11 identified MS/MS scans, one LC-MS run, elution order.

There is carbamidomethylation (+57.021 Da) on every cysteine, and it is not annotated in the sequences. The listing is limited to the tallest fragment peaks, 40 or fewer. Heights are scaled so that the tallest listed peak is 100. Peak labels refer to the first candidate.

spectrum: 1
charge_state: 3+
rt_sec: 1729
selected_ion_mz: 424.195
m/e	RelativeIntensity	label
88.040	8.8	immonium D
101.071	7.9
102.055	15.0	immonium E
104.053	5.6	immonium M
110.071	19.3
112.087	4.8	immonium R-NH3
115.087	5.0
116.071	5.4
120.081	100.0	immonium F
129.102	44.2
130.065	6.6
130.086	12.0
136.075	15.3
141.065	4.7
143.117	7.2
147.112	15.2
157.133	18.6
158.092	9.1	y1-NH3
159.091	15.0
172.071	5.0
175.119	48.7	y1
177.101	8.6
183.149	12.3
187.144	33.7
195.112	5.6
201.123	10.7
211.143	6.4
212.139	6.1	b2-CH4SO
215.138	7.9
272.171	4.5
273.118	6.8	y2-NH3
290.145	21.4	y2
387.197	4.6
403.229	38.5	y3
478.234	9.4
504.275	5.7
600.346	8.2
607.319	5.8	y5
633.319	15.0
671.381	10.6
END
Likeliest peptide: KM(+15.99)GESDGFLDR
Probability: 90%
Runners-up: none
PTMs: oxidation on M2
Protein match: 40S ribosomal protein S21 (PANT1444_LOCUS9766, A0A7S0ELG3)
Residues: 81-91
Protein's organism: Phaeocystis antarctica

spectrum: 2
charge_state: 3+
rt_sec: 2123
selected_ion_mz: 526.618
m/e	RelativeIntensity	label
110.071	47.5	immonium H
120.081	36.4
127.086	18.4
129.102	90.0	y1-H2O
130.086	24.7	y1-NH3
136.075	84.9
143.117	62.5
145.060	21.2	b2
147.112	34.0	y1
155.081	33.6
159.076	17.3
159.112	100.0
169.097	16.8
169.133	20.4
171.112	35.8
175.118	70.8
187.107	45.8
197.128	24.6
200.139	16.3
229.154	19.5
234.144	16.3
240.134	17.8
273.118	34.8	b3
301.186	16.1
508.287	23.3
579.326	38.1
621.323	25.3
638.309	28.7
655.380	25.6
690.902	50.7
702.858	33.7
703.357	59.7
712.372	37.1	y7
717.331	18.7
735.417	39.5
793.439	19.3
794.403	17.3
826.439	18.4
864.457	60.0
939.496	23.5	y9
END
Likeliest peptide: SGQIGPVNISAAHAQK
Probability: 90%
Runners-up: none
PTMs: none
Protein match: Cysteinyl-tRNA ligase anticodon binding domain-containing protein (PANT1444_LOCUS14450, A0A7S0HRE2)
Residues: 170-185
Protein's organism: Phaeocystis antarctica

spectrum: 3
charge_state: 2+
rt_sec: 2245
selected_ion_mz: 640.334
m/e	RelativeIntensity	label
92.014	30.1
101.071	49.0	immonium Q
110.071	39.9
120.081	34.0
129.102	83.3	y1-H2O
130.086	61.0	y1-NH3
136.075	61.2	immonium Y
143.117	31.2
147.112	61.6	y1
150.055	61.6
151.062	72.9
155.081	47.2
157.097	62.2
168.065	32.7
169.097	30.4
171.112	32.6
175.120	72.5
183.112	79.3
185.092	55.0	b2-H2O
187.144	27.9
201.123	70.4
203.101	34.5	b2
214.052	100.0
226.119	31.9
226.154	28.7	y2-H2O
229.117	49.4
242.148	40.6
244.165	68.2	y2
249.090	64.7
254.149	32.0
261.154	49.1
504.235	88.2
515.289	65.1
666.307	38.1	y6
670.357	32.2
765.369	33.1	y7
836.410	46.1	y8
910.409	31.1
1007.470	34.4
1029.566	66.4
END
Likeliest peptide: TTLQAVSGDYPK
Probability: 90%
Runners-up: none
PTMs: none
Protein match: Ciliary microtubule inner protein 2A-C-like domain-containing protein (PANT1444_LOCUS19808, A0A7S0NEV8)
Residues: 93-104
Protein's organism: Phaeocystis antarctica

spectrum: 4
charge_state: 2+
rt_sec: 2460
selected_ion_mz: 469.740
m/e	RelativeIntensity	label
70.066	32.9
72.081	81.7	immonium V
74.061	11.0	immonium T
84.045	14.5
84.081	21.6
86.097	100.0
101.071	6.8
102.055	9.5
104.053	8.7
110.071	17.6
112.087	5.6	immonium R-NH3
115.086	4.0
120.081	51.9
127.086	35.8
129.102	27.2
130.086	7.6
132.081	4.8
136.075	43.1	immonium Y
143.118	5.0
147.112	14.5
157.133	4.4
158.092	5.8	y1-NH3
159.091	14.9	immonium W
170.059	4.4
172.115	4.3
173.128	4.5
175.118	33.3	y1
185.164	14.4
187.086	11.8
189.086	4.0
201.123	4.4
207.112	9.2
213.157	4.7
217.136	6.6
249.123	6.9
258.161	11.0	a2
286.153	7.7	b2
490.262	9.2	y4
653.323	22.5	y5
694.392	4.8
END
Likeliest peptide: VWYTVDR
Probability: 90%
Runners-up: none
PTMs: none

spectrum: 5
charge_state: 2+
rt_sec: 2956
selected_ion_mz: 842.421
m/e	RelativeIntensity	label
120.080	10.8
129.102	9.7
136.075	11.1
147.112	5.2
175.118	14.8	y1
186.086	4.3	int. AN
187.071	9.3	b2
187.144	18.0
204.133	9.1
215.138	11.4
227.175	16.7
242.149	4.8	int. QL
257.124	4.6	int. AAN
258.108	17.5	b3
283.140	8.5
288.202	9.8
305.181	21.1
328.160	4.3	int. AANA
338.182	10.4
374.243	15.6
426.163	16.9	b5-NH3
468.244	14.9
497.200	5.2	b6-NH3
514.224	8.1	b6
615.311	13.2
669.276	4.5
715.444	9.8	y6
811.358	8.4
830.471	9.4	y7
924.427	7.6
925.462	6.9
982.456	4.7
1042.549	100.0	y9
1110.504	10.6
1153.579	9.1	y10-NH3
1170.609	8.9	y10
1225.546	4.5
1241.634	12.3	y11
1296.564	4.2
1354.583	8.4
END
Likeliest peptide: ADAANAQPDDIVQLSR
Probability: 99%
Runners-up: none
PTMs: none

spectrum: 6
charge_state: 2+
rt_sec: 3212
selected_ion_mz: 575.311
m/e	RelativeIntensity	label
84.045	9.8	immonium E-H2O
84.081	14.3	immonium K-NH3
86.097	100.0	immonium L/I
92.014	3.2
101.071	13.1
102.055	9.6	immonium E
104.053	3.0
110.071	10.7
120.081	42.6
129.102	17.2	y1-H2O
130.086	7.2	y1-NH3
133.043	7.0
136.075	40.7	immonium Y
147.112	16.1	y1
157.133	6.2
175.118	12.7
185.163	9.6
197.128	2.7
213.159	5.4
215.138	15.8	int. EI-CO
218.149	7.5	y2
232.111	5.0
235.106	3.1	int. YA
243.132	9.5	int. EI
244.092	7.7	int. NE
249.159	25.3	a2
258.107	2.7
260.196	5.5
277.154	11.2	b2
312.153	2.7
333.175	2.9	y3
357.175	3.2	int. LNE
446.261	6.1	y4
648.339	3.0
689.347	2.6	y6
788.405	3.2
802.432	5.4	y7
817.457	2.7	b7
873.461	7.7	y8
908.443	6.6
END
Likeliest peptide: LYALNEIDAK
Probability: 99%
Runners-up: none
PTMs: none
Protein match: Eukaryotic translation initiation factor 3 subunit D (PANT1444_LOCUS5064, A0A7S0E7X4)
Residues: 435-444
Protein's organism: Phaeocystis antarctica

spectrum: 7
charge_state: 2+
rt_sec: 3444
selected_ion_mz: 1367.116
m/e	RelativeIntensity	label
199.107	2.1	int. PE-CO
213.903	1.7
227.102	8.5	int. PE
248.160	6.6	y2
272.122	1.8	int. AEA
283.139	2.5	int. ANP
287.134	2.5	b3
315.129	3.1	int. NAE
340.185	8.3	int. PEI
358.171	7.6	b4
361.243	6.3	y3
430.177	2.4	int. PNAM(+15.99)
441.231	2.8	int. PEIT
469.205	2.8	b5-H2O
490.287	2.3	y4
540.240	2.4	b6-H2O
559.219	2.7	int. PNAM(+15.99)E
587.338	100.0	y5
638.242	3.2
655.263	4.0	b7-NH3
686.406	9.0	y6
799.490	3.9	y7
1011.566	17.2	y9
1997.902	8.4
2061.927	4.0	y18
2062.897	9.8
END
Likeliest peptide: TANAEANPNAM(+15.99)ETDEM(+15.99)PDLVPEITK
Probability: 90%
Runners-up: none
PTMs: oxidation on M11 and oxidation on M16

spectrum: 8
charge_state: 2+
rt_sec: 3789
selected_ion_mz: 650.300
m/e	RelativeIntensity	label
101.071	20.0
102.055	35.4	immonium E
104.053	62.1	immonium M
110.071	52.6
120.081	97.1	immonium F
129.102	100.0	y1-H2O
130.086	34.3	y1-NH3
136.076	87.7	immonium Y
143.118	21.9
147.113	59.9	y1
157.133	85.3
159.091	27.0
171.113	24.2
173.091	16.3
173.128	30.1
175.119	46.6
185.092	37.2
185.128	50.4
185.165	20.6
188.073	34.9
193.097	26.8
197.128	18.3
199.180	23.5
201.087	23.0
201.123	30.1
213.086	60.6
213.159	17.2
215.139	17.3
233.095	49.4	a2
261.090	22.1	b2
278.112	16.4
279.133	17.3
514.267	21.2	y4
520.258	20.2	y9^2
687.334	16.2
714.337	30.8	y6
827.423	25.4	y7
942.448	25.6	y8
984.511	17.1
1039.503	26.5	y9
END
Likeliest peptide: MEPDIAEYGFK
Probability: 99%
Runners-up: none
PTMs: none
Protein match: NAD-dependent epimerase/dehydratase domain-containing protein (PANT1444_LOCUS6336, A0A7S0ECJ3)
Residues: 246-256
Protein's organism: Phaeocystis antarctica

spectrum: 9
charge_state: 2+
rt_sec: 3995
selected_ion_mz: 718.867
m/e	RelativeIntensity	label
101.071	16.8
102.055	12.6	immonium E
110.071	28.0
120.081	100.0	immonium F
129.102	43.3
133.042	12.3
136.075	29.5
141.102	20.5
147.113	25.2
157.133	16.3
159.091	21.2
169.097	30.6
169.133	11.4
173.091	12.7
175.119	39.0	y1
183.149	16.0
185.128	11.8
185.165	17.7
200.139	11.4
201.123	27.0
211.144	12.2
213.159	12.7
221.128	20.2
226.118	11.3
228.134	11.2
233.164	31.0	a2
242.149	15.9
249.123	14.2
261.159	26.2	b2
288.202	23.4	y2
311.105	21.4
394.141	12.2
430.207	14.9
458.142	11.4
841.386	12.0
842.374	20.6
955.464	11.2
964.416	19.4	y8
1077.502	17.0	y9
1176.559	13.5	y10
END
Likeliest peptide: FIVLSEEESDLR
Probability: 90%
Runners-up: none
PTMs: none
Protein match: Annexin (PANT1444_LOCUS15593, A0A7S0HV11)
Residues: 149-160
Protein's organism: Phaeocystis antarctica

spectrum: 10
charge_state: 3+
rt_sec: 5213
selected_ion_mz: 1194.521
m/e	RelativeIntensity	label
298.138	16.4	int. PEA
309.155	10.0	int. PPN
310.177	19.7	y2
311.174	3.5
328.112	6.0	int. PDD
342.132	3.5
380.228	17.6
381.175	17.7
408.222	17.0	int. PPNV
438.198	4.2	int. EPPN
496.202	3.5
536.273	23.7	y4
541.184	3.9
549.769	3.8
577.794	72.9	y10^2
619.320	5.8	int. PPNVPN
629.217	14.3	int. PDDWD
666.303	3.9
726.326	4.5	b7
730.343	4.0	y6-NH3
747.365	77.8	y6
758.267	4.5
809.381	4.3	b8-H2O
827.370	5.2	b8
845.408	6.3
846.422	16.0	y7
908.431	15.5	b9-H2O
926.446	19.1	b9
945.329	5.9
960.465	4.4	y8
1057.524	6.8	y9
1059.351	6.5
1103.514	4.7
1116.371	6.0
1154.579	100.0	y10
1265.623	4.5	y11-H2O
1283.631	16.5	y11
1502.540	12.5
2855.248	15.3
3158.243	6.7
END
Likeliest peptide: EIADPEATVPDDWDEADDGAWEPPNVPNPEYK
Probability: 90%
Runners-up: none
PTMs: none
Protein match: Calreticulin (PANT1444_LOCUS4700, A0A7S0HGS6)
Residues: 249-280
Protein's organism: Phaeocystis antarctica

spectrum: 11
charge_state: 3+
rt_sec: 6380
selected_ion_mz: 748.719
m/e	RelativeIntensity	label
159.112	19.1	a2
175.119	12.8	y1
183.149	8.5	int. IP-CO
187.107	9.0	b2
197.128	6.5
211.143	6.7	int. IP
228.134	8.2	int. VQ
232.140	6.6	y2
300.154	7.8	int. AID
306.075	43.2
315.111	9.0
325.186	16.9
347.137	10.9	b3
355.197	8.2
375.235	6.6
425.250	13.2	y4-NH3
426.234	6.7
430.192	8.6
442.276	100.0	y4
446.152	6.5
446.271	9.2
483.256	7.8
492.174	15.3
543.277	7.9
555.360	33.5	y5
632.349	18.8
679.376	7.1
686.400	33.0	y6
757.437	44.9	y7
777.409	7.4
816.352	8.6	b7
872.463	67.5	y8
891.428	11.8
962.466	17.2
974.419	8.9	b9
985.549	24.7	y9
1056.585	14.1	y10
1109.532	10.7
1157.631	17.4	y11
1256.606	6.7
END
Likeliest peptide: SVCEP(+15.99)VQTGITAIDAMIPIGR
Probability: 99%
Runners-up: none
PTMs: oxidation on P5
Protein match: ATP synthase subunit alpha (atpA, G9FIC2)
Residues: 142-162
Protein's organism: Phaeocystis antarctica
Another precursor seems to contribute: SDINLPCGM(+15.99)FFAQDWASLR, charge 3, m/z 748.68; its peaks: 375.235: y3; 430.192: b4; 446.271: y4; 543.277: b5; 632.349: y5

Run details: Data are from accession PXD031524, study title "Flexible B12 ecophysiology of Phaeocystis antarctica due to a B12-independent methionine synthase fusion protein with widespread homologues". The sample material stems from Phaeocystis antarctica. Protease used: trypsin. Acquisition instrument: Q Exactive.